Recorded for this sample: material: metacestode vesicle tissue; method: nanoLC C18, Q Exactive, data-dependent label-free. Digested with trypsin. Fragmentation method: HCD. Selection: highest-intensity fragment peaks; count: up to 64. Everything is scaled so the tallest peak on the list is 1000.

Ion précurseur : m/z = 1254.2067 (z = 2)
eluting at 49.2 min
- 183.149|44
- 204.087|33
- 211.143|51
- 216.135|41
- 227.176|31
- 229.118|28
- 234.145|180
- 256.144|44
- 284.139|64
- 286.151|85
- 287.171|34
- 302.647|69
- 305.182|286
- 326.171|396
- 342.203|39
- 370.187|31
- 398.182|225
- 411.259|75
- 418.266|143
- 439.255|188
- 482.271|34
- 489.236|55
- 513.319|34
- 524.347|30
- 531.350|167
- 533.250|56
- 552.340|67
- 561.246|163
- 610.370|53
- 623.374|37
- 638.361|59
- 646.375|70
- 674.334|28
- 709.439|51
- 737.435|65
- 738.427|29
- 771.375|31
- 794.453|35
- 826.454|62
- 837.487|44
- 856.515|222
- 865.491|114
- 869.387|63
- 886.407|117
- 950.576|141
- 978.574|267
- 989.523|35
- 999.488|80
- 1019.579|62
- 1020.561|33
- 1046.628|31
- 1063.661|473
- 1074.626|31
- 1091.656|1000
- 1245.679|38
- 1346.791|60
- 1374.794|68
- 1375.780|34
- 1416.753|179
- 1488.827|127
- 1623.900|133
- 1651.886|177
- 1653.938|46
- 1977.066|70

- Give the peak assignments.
  183.149 is int IP-CO; 211.143 is int IP; 216.135 is y2-H2O; 227.176 is int II; 229.118 is int LD; 234.145 is y2; 256.144 is int PW-CO; 284.139 is int PW; 286.151 is b2; 287.171 is y3-H2O; 305.182 is y3; 326.171 is int EPV; 342.203 is int LDL; 398.182 is int PWN; 418.266 is y4; 439.255 is int PLDL; 482.271 is b4; 489.236 is int YPLD; 531.350 is y5; 552.340 is int PLDLI; 561.246 is int PWNY; 610.370 is a6; 623.374 is int PLDLIA; 638.361 is b6; 646.375 is y6; 709.439 is a7; 737.435 is b7; 794.453 is b8; 826.454 is b15²⁺; 856.515 is y8; 865.491 is b9; 950.576 is a10; 978.574 is b10; 1019.579 is y9; 1063.661 is a11; 1074.626 is b11-NH3; 1091.656 is b11; 1245.679 is precursor-NH3²⁺; 1346.791 is a13; 1374.794 is b13; 1416.753 is y12; 1488.827 is b14; 1623.900 is a15; 1651.886 is b15; 1977.066 is b18

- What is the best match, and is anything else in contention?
  REPVGVVGAIIPWNYPLDLIASK
Certainty: almost certain
Also possible: -

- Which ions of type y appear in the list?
  y2, y3, y4, y5, y6, y8, y9 and y12.

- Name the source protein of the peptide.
  Aldehyde dehydrogenase mitochondrial (EmuJ_000389100, A0A068Y3K4), residues 144 to 166.